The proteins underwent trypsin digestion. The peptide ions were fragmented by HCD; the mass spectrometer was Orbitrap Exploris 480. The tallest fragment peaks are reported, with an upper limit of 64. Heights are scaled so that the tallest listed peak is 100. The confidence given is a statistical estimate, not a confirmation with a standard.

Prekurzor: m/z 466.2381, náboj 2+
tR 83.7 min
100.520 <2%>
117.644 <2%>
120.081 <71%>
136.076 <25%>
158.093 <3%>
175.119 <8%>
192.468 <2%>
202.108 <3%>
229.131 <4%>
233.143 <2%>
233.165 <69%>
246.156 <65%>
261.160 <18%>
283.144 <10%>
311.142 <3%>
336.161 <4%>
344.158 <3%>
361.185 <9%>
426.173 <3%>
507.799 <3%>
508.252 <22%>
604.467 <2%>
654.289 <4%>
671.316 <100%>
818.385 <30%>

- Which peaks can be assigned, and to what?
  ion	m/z
y1 +R	175.119
y2 +A	246.156
y3 +D	361.185
y4 +F	508.252
y5 +Y	671.316
y5++	336.161
y6 +F	818.385
b2 +LF	261.160
y1-NH3	158.093
y2-NH3	229.131
y3-NH3	344.158
y5-NH3	654.289
a2	233.165
FY-CO internal	283.144
FY internal	311.142
imm F	120.081
imm Y	136.076

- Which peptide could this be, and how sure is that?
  {"LFYFDAR": 0.99}

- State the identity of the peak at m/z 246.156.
  The signal at m/z 246.156 is annotated y2: the last 2 residues (AR), charge 1+.

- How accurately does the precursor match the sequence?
  The theoretical value, m/z 466.2373, yields a relative error of +1.8 ppm.